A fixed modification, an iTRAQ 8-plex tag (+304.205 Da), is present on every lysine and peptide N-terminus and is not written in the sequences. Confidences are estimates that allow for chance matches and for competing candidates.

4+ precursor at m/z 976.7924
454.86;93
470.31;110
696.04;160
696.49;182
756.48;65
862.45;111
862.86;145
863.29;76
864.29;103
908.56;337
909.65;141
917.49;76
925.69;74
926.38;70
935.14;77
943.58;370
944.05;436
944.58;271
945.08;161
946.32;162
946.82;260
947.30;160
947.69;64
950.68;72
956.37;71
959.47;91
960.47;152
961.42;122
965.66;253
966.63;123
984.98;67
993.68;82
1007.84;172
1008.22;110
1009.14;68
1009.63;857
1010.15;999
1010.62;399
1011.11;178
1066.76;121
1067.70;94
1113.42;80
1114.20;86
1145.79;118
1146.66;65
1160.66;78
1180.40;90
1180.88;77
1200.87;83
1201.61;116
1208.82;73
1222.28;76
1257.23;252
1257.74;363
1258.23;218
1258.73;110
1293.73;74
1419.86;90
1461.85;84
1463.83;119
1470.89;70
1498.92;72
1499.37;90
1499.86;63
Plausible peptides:
1) GVNIGGAGSYIYEKPPTEAPQVTGPIEVPVVR as its M+1 isotope	0.50
2) GVN[+0.9840]IGGAGSYIYEKPPTEAPQVTGPIEVPVVR	0.20
3) GVNIGGAGSYIYEKPPTEAPQ[+0.9840]VTGPIEVPVVR	0.10
Precursor neutral mass: 3903.140 Da (M+1 peak)
Fragment matches under the best match:
b14²⁺: 1009.63
y18²⁺: 943.58
y8: 908.56
y9: 965.66
b19²⁺: 1257.23
y13²⁺: 696.04
y8 M+1: 909.65
y9 M+1: 966.63
y10: 1066.76
y4: 470.31
y10 M+1: 1067.70
y8²⁺: 454.86
y14: 1461.85
b10: 1180.88

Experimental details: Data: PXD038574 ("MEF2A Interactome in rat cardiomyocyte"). The analysed material came from Rattus norvegicus. Affinity purification of Flag-tagged MEF2A from primary neonatal rat cardiomyocytes was used to define the MEF2A interactome. Proteins were subjected to digestion with trypsin. Instrument: Orbitrap Fusion (fragmentation by CID). Expect fragment mass errors of up to 0.5 m/z.